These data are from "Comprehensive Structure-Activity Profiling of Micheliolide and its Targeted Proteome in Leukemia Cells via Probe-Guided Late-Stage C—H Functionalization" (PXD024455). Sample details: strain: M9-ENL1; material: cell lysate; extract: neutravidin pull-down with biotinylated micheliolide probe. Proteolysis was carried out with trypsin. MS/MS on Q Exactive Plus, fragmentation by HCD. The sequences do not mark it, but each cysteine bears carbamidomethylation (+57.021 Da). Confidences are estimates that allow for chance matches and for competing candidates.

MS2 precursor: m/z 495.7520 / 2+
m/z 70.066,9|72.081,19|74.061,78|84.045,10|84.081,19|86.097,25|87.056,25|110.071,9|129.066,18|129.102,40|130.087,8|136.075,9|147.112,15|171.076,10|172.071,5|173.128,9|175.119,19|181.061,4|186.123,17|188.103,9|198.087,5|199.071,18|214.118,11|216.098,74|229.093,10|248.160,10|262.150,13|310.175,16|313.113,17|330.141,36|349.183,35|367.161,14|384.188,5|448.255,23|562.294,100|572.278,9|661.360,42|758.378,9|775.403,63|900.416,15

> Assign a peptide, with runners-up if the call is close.
TNNVNVSSR - near certain

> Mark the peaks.
72.081  imm V
74.061  a1
87.056  imm N
175.119  y1
186.123  internal-NV-CO
188.103  a2
198.087  b2-H2O
199.071  b2-NH3
214.118  internal-NV
216.098  b2
229.093  internal-NN
262.150  y2
313.113  b3-NH3
330.141  b3
349.183  y3
448.255  y4
562.294  y5
661.360  y6
758.378  y7-NH3
775.403  y7